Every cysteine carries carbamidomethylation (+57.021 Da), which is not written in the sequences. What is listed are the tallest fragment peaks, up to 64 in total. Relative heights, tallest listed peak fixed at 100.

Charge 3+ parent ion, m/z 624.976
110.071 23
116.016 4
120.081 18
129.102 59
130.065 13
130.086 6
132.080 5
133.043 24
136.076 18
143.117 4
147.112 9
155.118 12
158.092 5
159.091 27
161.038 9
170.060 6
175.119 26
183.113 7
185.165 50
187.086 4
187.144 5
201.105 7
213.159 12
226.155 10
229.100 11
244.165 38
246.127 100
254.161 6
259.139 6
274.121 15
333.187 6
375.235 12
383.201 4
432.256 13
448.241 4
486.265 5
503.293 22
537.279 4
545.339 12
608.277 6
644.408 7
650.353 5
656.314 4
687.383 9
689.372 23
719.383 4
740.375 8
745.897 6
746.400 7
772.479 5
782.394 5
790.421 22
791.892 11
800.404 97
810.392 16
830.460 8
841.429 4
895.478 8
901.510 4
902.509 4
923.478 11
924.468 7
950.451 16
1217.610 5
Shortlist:
#1 CLPREPGLCTWQSLR (prob. 99%)
Mods: only the fixed ones; Formula: C80H129N25O23S2; Intensity explained: 51%; Bonds covered: 9 of 14; Protein match: Metalloproteinase inhibitor 1 (TIMP1, P01033); Species: Homo sapiens; Precursor neutral mass: 1871.906 Da
Marked peaks: 133.043 -> a1, 158.092 -> y1-17, 159.091 -> imm. W, 175.119 -> y1, 246.127 -> a2, 254.161 -> int. PR, 274.121 -> b2, 375.235 -> y3, 383.201 -> int. PRE, 486.265 -> y4-17, 503.293 -> y4, 537.279 -> int. PREPG, 656.314 -> b5, 689.372 -> y5, 782.394 -> a7, 790.421 -> y6, 791.892 -> y13-17^2, 800.404 -> y13^2, 810.392 -> b7, 895.478 -> a8, 923.478 -> b8, 950.451 -> y7, 1217.610 -> y10

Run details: Source species: Homo sapiens. Sample conditions: material: urine; clinical group: healthy; extract: protein fraction (ultrafiltration retentate, digested); fraction: fraction 7-9; method: LC-MS/MS, Q Exactive. Fragmentation technique: HCD.